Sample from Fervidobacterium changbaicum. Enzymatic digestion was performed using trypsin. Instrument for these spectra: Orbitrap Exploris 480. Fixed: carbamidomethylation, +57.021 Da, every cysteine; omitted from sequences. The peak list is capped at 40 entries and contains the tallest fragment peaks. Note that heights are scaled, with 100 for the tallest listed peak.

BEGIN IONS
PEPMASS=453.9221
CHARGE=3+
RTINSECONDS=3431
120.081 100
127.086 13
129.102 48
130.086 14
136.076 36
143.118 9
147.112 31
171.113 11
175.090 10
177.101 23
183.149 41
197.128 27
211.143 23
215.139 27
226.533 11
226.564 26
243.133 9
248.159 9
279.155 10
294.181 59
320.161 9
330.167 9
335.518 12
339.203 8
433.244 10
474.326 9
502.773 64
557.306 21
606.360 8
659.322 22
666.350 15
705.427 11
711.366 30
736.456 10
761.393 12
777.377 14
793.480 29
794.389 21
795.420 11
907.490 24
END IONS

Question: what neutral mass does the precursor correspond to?
1358.744 Da, calculated as (m/z − 1.00728) × 3.

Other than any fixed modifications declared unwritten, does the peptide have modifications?
Modifications to report: none.

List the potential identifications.
  ELLPLQKEDFK (0.99)

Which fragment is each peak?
[(120.08, "immonium F"), (129.10, "y1-18"), (130.09, "y1-17"), (147.11, "y1"), (183.15, "int LP-28"), (211.14, "int LP"), (215.14, "a2"), (243.13, "b2"), (294.18, "y2"), (335.52, "y8(3+)"), (339.20, "int PLQ"), (502.77, "y8(2+)"), (666.35, "y5"), (711.37, "int PLQKED"), (777.38, "y6-17"), (907.49, "y7")]